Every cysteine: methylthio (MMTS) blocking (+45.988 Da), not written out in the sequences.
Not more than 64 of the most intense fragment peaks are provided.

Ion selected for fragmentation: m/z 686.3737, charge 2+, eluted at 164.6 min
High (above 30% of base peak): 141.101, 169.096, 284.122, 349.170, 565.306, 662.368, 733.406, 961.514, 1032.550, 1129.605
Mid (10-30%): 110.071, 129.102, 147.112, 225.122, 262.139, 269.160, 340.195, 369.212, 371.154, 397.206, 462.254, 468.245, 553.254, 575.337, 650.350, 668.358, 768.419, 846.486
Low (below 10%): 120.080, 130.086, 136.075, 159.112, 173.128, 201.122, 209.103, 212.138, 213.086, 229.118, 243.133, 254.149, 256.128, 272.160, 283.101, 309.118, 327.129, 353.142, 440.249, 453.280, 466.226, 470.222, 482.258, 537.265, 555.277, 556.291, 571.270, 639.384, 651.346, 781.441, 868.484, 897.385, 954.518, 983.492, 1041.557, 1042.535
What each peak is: 284.122: int PAD, 733.406: y7, 961.514: y9, 1129.605: y11, 1032.550: y10, 565.306: y11++, 141.101: int PA-CO, 169.096: int PA, 349.170: y3, 662.368: y6, 397.206: int IPAD, 846.486: y8, 225.122: b2-H2O, 462.254: y4, 468.245: int PADIA, 147.112: y1, 129.102: y1-H2O, 575.337: y5, 262.139: y2, 555.277: int PADIAS, 201.122: int SL, 130.086: y1-NH3, 173.128: int SL-CO, 243.133: b2, 272.160: int IAS, 229.118: int DI, 254.149: int IAS-H2O
Matches:
  (+42.01)-SIPADIASLISDK (99%)
Chemical formula: C60H102N14O22 | Monoisotopic mass: 1370.7293 Da | Precursor error: +2.6 ppm | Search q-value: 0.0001 | Protein: Protein APA1 (APA1, P16550) | Protein positions: 2-14 | Taxon: Saccharomyces cerevisiae | Neutral mass: 1370.733 Da | Residues whose order the peaks leave open: S1-I2

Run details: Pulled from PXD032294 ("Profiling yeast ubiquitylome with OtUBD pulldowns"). The sample material stems from Saccharomyces cerevisiae. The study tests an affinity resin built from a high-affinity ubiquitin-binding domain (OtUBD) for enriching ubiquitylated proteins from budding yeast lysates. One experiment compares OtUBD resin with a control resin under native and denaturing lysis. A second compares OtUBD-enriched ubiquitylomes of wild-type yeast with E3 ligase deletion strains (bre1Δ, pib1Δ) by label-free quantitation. Sample conditions: material: whole cell lysate, affinity pulldown eluate; medium: YPD; time: mid-exponential phase. The enzyme used for digestion was trypsin. Instrument: Q Exactive.